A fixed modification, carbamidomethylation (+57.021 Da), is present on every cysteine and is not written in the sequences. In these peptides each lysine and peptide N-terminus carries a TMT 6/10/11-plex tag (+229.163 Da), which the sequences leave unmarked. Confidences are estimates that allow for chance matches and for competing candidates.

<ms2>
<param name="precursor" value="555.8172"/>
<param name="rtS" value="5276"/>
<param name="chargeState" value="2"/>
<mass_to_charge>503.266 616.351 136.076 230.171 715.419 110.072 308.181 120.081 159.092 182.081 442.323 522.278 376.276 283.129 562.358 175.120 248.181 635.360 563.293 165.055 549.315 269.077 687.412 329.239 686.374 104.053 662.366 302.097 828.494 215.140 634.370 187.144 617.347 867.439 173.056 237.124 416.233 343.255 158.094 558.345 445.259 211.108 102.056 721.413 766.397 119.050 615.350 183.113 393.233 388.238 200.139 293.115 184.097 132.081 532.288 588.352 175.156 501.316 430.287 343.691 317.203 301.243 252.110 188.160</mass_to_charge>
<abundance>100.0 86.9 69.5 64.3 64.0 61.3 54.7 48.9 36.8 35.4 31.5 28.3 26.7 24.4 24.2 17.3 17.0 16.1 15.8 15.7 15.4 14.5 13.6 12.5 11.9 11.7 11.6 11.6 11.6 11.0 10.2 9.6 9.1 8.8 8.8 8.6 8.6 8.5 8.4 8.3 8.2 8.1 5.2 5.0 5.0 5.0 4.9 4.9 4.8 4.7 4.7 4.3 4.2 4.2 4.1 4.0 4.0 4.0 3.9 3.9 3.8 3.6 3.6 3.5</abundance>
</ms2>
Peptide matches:
1. SADLVLTY (prob. 99%)
Modifications: only the fixed ones; Formula: C48[13C]4H84N9[15N]O16; Mass error: +2.4 ppm; Backbone bonds with an ion: 7 of 7; Species: Felis catus; Cleavage: one end was not made by the enzyme; Order not fixed by the main ion series: none
Matched peaks: y1 at 182.081; y2 at 283.129; b1 at 317.203; b2 at 388.238; b3 at 503.266; b4 at 616.351; b5 at 715.419; a4 at 588.352; Imm-Y at 136.076; intact tag at 230.171

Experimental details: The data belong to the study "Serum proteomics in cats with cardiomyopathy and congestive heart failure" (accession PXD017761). The sample is from Felis catus. Conditions of this sample: material: serum. The protein sample was treated with trypsin for digestion. Acquired on Q Exactive.